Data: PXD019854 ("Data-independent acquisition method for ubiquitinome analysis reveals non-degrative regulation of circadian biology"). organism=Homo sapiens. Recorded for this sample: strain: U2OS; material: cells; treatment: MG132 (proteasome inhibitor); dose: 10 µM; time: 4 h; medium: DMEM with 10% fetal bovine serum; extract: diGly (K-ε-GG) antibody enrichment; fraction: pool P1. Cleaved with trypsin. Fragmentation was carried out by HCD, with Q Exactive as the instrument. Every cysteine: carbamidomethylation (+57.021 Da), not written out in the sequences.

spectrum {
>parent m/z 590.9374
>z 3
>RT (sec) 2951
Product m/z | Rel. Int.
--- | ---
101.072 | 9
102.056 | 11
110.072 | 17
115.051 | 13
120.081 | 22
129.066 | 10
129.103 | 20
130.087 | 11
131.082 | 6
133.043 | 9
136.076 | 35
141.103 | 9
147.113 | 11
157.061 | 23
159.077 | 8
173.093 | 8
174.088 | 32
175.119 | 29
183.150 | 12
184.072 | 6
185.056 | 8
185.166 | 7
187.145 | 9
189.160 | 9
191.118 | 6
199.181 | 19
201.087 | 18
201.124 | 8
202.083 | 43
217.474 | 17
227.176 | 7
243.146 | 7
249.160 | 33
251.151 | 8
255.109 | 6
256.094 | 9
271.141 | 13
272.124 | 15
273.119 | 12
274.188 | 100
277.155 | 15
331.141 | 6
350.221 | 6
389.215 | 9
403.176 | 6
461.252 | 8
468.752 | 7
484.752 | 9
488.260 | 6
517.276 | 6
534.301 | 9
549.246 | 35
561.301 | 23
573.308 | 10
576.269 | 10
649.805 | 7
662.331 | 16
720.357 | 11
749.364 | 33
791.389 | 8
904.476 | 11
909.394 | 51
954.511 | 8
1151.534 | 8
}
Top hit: NSAEAFK[+114.0429]CSICDVR
ID confidence: 99%
Share of listed intensity explained: 55%; Source protein: RING1 and YY1-binding protein (RYBP, Q8N488); Residues: 34-47; Residues whose order the peaks leave open: N1-S2, E4-A5
Annotation: 175.119 [y1 +R], 274.188 [y2 +V], 389.215 [y3 +D], 549.246 [y4 +C], 662.331 [y5 +I], 749.364 [y6 +S], 909.394 [y7 +C], 1151.534 [y8 +K[+114.0429]], 576.269 [y8^2], 649.805 [y9^2 +F], 202.083 [b2 +NS], 273.119 [b3 +A], 184.072 [b2-18], 185.056 [b2-17], 255.109 [b3-18], 256.094 [b3-17], 174.088 [a2], 131.082 [internal-SA-28], 159.077 [internal-SA], 173.093 [internal-AE-28], 201.087 [internal-AE], 201.124 [internal-SI], 272.124 [internal-AEA], 403.176 [internal-K[+114.0429]C], 461.252 [internal-AFK[+114.0429]], 102.056 [imm. E], 120.081 [imm. F], 133.043 [imm. C(cam)]